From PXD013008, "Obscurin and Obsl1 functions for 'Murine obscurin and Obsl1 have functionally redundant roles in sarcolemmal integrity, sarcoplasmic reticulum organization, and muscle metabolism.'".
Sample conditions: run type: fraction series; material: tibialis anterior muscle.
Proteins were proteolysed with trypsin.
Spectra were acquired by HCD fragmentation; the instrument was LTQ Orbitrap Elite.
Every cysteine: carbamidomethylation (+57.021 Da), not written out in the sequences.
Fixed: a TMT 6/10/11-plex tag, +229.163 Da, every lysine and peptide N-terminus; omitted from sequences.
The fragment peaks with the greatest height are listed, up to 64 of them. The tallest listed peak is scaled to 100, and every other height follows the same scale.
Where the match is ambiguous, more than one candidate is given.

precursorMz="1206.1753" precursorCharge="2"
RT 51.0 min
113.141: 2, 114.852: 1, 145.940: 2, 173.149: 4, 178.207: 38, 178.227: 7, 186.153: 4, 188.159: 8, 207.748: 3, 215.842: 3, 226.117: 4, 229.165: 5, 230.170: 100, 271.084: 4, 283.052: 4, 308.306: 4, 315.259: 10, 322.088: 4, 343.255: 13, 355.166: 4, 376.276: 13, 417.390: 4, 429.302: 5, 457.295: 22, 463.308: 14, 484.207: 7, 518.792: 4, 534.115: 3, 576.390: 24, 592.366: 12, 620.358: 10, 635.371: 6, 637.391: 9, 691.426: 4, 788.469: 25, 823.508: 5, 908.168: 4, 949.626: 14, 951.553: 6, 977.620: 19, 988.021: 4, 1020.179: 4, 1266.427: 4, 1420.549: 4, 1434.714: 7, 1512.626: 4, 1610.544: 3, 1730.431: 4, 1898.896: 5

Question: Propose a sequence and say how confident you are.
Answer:
- LNYKPQEEYPDLSK: 99%

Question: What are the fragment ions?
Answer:
y1: 376.276
y2: 463.308
y3: 576.390
y4: 691.426
y5: 788.469
y6: 951.553
y10: 1434.714
b1: 343.255
b2: 457.295
b3: 620.358
b4: 977.620
a1: 315.259
a2: 429.302
a3: 592.366
a4: 949.626
int(PQEE): 484.207
int(NYK): 635.371
whole tag: 230.170

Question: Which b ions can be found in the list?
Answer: b1, b2, b3 and b4.

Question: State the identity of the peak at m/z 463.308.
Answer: The ion observed at m/z 463.308 is y2. It represents the last 2 residues (SK), charge 1+.

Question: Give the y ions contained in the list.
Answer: y1, y2, y3, y4, y5, y6 and y10.

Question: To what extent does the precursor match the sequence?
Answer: m/z calculated: 1206.1749. Resulting error: +0.3 ppm.